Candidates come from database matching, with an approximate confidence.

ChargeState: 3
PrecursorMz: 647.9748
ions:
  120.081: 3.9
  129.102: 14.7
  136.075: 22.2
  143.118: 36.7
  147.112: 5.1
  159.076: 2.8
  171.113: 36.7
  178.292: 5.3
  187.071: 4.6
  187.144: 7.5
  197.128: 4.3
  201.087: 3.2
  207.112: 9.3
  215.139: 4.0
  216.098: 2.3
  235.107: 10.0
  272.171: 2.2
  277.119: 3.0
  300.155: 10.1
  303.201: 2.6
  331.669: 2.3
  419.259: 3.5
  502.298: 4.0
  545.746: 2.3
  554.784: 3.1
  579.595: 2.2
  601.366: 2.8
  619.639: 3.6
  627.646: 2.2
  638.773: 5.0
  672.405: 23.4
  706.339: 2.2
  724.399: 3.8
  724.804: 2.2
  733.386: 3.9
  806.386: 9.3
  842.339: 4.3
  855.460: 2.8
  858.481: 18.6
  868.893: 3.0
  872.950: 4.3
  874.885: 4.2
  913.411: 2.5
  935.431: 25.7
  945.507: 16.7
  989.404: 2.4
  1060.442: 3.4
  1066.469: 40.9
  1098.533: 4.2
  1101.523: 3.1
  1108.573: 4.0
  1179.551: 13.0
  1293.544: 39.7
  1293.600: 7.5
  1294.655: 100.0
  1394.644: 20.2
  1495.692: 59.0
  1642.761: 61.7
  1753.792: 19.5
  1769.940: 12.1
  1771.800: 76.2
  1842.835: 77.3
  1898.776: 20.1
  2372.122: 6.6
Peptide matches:
#1 VAEFTTNLMEEEEK(+57.02)SK 60%
Annotated peaks: 120.081 is F immonium | 129.102 is y1-H2O | 143.118 is a2 | 147.112 is y1 | 171.113 is b2 | 201.087 is int. AE | 216.098 is int. TN | 277.119 is int. EF | 300.155 is b3 | 419.259 is y3 | 806.386 is y6 | 913.411 is y15-NH3++ | 935.431 is y7 | 1066.469 is y8 | 1179.551 is y9 | 1293.600 is y10 | 1394.644 is y11 | 1495.692 is y12 | 1642.761 is y13 | 1753.792 is y14-H2O | 1771.800 is y14 | 1842.835 is y15

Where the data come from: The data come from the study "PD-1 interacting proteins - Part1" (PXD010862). The sample is from Mus musculus. Sample conditions: material: CD4+ effector T cells; extract: Strep-Tactin affinity purification of PD-1 complexes. Cleaved with trypsin. The mass spectrometer used for acquisition was Orbitrap Fusion Lumos. Processing: isotope clusters collapsed and converted to charge 1; other peaks left as measured.